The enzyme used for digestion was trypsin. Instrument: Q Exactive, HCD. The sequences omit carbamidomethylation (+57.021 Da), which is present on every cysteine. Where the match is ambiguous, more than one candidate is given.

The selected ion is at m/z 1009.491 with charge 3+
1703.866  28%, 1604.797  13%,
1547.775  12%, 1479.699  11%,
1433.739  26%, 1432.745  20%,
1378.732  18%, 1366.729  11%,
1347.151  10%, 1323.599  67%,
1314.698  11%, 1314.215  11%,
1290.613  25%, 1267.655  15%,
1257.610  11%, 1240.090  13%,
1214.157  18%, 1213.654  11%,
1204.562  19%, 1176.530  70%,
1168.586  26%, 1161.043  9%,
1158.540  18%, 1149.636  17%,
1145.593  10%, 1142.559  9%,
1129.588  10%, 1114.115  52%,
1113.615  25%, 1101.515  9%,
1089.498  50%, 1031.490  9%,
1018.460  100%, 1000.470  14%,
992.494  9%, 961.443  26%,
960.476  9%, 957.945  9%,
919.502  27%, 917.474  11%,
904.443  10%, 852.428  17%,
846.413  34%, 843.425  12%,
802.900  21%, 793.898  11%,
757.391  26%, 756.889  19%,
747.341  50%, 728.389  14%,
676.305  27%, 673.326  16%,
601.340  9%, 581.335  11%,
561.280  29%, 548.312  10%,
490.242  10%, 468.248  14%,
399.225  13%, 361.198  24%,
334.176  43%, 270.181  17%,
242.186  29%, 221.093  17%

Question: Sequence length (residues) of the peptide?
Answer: 29 residues in total.

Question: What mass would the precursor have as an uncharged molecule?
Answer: Neutral mass = 3 × (m/z − 1.00728) = 3025.451 Da.

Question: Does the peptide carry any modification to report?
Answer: None.

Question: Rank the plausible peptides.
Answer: GYLLTASGRPETSVDGVFSAGDVADAEWR (prob. 99%)

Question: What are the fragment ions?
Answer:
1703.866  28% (b17), 1604.797  13% (b16),
1547.775  12% (b15), 1479.699  11% (y14),
1433.739  26% (b14 M+1), 1432.745  20% (b14),
1378.732  18% (n/a), 1366.729  11% (n/a),
1347.151  10% (y26²⁺), 1323.599  67% (y12),
1314.698  11% (n/a), 1314.215  11% (n/a),
1290.613  25% (y25²⁺), 1267.655  15% (n/a),
1257.610  11% (n/a), 1240.090  13% (y24²⁺),
1214.157  18% (n/a), 1213.654  11% (n/a),
1204.562  19% (y23²⁺), 1176.530  70% (y11),
1168.586  26% (n/a), 1161.043  9% (y22²⁺),
1158.540  18% (n/a), 1149.636  17% (n/a),
1145.593  10% (b11), 1142.559  9% (n/a),
1129.588  10% (n/a), 1114.115  52% (n/a),
1113.615  25% (n/a), 1101.515  9% (n/a),
1089.498  50% (y10), 1031.490  9% (n/a),
1018.460  100% (y9), 1000.470  14% (n/a),
992.494  9% (n/a), 961.443  26% (y8),
960.476  9% (b19-H2O²⁺), 957.945  9% (n/a),
919.502  27% (b9), 917.474  11% (n/a),
904.443  10% (n/a), 852.428  17% (b17²⁺),
846.413  34% (y7), 843.425  12% (b17-H2O²⁺),
802.900  21% (b16²⁺), 793.898  11% (b16-H2O²⁺),
757.391  26% (n/a), 756.889  19% (n/a),
747.341  50% (y6), 728.389  14% (n/a),
676.305  27% (y5), 673.326  16% (n/a),
601.340  9% (b6-H2O), 581.335  11% (n/a),
561.280  29% (y4), 548.312  10% (b5),
490.242  10% (y3), 468.248  14% (n/a),
399.225  13% (n/a), 361.198  24% (y2),
334.176  43% (b3), 270.181  17% (n/a),
242.186  29% (n/a), 221.093  17% (b2)

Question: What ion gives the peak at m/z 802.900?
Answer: That's b16²⁺ at m/z 802.900, in other words the first 16 residues (GYLLTASGRPETSVDG), charge 2+.

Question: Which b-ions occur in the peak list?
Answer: b2, b3, b5, b9, b11, b14, b15, b16 and b17.

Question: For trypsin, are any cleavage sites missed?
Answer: None were missed.